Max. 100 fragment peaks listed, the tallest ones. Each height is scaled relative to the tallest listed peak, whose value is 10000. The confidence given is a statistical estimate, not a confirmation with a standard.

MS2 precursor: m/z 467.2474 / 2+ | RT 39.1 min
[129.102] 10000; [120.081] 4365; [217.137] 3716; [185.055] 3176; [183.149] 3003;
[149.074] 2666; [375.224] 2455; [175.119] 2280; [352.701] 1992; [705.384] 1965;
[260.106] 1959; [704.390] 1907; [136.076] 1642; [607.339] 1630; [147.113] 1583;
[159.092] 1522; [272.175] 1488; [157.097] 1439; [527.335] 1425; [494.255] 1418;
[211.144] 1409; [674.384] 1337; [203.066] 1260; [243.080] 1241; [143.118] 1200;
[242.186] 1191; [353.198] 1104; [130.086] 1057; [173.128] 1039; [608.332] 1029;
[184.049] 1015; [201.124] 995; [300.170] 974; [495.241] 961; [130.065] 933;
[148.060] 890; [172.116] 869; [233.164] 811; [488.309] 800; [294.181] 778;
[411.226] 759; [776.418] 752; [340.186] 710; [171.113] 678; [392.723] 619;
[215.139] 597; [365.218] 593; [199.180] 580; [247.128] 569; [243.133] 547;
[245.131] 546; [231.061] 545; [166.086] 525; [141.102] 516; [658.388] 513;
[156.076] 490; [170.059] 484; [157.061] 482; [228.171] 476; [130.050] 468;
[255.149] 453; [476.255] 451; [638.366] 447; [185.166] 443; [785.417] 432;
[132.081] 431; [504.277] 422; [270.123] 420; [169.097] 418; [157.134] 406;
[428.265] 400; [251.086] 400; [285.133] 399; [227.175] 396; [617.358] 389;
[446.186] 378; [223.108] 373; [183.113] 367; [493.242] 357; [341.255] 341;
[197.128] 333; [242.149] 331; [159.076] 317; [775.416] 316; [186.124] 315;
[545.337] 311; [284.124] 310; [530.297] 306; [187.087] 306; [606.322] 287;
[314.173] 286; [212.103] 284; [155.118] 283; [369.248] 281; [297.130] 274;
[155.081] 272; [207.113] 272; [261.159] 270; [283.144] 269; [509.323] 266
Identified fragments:
- y1, 148.060
- y2, 247.128
- y3, 375.224
- y4, 488.309
- y5, 674.384
- b2, 260.106
- b3, 446.186
- y1-H2O, 130.050
- y6-NH3, 785.417
- y6-H2O++, 392.723
- b2-NH3, 243.080
- immonium W, 159.092
Proposed sequence: MQWLKVE (70%)
Measured neutral mass: 932.480 Da

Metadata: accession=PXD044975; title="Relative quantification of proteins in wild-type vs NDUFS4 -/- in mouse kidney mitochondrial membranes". Taxonomy: Mus musculus. The sample: material: kidney mitochondrial membranes; genotype: wild type; health: healthy; time: age 4-5 weeks. Enzymatic digestion was performed using trypsin. The instrument was Q Exactive HF, and the fragmentation method was HCD.